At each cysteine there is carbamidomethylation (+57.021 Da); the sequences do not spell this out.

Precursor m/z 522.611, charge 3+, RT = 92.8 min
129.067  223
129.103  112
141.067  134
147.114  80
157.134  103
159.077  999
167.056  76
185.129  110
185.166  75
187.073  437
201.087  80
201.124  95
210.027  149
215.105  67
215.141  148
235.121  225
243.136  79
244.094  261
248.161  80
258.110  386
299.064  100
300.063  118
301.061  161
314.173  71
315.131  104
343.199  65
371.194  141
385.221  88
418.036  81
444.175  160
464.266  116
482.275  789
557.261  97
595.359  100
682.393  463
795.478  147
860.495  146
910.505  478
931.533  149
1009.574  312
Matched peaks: 147.114 = y(1) +K, 248.161 = y(2) +T, 385.221 = y(3) +H, 482.275 = y(4) +P, 595.359 = y(5) +L, 682.393 = y(6) +S, 795.478 = y(7) +I, 910.505 = y(8) +D, 1009.574 = y(9) +V, 187.073 = b(2) +DA, 244.094 = b(3) +G, 315.131 = b(4) +A, 444.175 = b(5) +E, 557.261 = b(6) +I, 129.103 = y(1)-H2O, 464.266 = y(4)-H2O, 159.077 = a(2), 129.067 = internal AG, 201.087 = internal AE, 201.124 = internal IS, 215.105 = internal VD, 215.141 = internal EI-CO, 235.121 = internal PH, 243.136 = internal EI, 258.110 = internal GAE, 314.173 = internal AEI, 371.194 = internal GAEI
Sequence: DAGAEIVDISLPHTK
Estimated confidence: very strong, 99%
Molecular formula: C68H112N18O24
Matched intensity: 81%
Backbone bonds with an ion: 13 of 14
Neutral mass: 1564.811 Da

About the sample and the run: Digested with trypsin. MS/MS acquired on Q Exactive.